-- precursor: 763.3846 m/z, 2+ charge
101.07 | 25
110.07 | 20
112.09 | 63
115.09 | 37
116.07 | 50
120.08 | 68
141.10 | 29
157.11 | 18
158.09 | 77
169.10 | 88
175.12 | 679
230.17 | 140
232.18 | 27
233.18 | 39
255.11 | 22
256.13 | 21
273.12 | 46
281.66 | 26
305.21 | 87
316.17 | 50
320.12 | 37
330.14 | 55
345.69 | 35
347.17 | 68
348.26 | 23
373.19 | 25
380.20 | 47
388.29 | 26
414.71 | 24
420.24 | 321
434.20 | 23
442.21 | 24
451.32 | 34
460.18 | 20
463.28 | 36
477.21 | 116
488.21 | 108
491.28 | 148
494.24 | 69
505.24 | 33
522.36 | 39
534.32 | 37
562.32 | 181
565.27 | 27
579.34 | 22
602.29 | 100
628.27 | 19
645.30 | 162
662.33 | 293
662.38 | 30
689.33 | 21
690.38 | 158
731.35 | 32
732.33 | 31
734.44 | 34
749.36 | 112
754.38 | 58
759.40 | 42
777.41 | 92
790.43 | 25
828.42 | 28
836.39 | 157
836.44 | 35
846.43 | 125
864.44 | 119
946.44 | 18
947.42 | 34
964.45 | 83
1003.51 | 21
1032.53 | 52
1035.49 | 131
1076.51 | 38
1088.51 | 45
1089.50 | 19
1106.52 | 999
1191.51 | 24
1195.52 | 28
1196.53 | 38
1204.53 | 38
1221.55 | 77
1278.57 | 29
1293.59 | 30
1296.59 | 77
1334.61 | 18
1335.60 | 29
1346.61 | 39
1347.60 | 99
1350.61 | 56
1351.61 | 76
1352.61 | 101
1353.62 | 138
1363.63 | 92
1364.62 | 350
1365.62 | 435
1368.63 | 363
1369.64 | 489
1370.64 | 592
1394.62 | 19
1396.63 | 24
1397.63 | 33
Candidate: [TMTpro]-DAAQSSPAFGDR
Conf.: confident, 99%
Mods: a TMTpro tag on the N-terminus
Theoretical neutral mass: 1524.7493 Da
Share of listed intensity explained: 55%
Bond coverage: 10 of 11
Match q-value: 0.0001
From protein: Delta-aminolevulinic acid dehydratase (Alad, P10518)
Protein positions: 210-221
Protein's organism: Mus musculus
Precursor neutral mass: 1524.755 Da
Assignments:
* 175.12 = y1
* 347.17 = y3
* 494.24 = y4
* 565.27 = y5
* 662.33 = y6
* 749.36 = y7
* 836.39 = y8
* 964.45 = y9
* 1035.49 = y10
* 1106.52 = y11
* 420.24 = b1
* 491.28 = b2
* 562.32 = b3
* 690.38 = b4
* 777.41 = b5
* 864.44 = b6
* 1032.53 = b8
* 157.11 = y1-H2O
* 158.09 = y1-NH3
* 273.12 = y2-NH3
* 330.14 = y3-NH3
* 477.21 = y4-NH3
* 645.30 = y6-NH3
* 731.35 = y7-H2O
* 732.33 = y7-NH3
* 946.44 = y9-H2O
* 947.42 = y9-NH3
* 1088.51 = y11-H2O
* 1089.50 = y11-NH3
* 759.40 = b5-H2O
* 846.43 = b6-H2O
* 463.28 = a2
* 534.32 = a3
* 662.38 = a4
* 836.44 = a6
* 754.38 = prec-H2O++
* 141.10 = internal PA-CO
* 169.10 = internal PA
* 256.13 = internal SPA
* 316.17 = internal PAF
* 320.12 = internal FGD
* 373.19 = internal PAFG
* 488.21 = internal PAFGD
* 101.07 = immonium Q
* 112.09 = immonium R-NH3
* 120.08 = immonium F
* 305.21 = cleaved tag

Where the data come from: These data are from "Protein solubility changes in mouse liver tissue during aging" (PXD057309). The biological material was derived from Mus musculus. Liver fractions run on short gels, in-gel trypsin digestion, TMT 18-plex labelling, pooled, basic pH reverse-phase offline fractionation, nano C18 acidic LC-MS/MS (90 min) in data-dependent HCD mode. The sample: run type: fraction series; material: liver; fraction: 15. Peptides were generated by digestion with trypsin. The instrument in this experiment was Orbitrap Exploris 480; ions were fragmented by HCD.